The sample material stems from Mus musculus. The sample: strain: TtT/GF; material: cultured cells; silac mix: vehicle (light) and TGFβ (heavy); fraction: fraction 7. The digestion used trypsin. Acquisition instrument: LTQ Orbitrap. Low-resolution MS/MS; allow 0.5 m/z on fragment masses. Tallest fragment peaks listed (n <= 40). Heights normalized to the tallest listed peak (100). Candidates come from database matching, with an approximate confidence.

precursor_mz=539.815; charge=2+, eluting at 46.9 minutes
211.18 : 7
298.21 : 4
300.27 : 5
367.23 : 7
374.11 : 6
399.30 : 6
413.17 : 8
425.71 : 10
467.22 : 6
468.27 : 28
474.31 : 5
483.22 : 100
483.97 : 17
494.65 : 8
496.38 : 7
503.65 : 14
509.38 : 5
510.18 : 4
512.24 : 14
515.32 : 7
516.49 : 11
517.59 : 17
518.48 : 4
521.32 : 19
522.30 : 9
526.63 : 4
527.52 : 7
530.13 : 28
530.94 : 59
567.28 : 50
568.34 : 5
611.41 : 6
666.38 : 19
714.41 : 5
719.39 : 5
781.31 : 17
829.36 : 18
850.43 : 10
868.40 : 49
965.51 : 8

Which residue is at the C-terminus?
R (arginine).

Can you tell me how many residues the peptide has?
Its length is 10 residues.

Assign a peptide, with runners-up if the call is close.
  LPSDVVTSVR(+6), confident

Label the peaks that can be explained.
- 211.18: b2+
- 298.21: b3+
- 367.23: y3+
- 413.17: b4+
- 425.71: y8-H2O++
- 468.27: y4+
- 474.31: y9-H2O++
- 483.22: y9++
- 512.24: b5+
- 530.94: p-H2O++
- 567.28: y5+
- 568.34: y5+ M+1
- 611.41: b6+
- 666.38: y6+
- 781.31: y7+ or b8-H2O+
- 850.43: y8-H2O+
- 868.40: y8+
- 965.51: y9+